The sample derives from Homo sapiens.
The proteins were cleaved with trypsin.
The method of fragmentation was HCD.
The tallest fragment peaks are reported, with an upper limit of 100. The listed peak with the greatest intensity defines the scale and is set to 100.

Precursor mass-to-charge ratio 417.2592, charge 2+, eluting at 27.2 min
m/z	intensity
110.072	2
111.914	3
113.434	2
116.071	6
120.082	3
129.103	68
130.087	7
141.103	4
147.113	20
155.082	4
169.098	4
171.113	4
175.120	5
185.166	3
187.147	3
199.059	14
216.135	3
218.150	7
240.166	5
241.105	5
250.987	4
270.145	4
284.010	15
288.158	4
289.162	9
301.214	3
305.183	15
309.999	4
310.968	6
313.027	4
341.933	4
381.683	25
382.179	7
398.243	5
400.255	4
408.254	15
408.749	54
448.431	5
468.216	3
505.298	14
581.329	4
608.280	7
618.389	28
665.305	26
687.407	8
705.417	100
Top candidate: KSLSLSAK
Certainty: very high, 99%
Elemental formula: C36H68N10O12
Calculated mass: 832.5018 Da
Precursor mass error: +2.4 ppm
Bonds covered: 6 of 7
Source protein: Nucleolar protein 8 (NOL8, Q76FK4)
Order taken from the database: S4-L5
What each peak is: 129.103 (y1-H2O), 130.087 (y1-NH3), 147.113 (y1), 216.135 (b2), 218.150 (y2), 288.158 (y3-NH3), 305.183 (y3), 398.243 (b4-H2O), 400.255 (y4-H2O), 408.254 (parent-H2O++), 408.749 (parent-NH3++), 505.298 (y5), 618.389 (y6), 687.407 (b7), 705.417 (y7)